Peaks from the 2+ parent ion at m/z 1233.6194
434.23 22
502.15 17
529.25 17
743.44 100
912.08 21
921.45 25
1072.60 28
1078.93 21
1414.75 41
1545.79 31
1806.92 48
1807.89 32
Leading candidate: SLSQMLNFMDQVSEIPLVSATR
Assignment confidence: fairly confident, 90%
Formula: C106H176N28O35S2
Calculated monoisotopic mass: 2465.2294 Da
Explained intensity: 66%
Backbone bonds with an ion: 5 of 21
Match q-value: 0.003
Observed mass: 2465.224 Da
Assigned peaks: y4 = 434.23 | y7 = 743.44 | y10 = 1072.60 | y13 = 1414.75 | y14 = 1545.79 | b8 = 921.45 | b5-H2O = 529.25

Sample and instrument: Organism(s): Arabidopsis thaliana. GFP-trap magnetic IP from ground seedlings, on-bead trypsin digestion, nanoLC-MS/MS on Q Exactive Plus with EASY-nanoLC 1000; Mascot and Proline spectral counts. Recorded for this sample: material: seedlings, GFP immunoprecipitate. Peptides were produced with trypsin as the protease. Source instrument: Q Exactive Plus.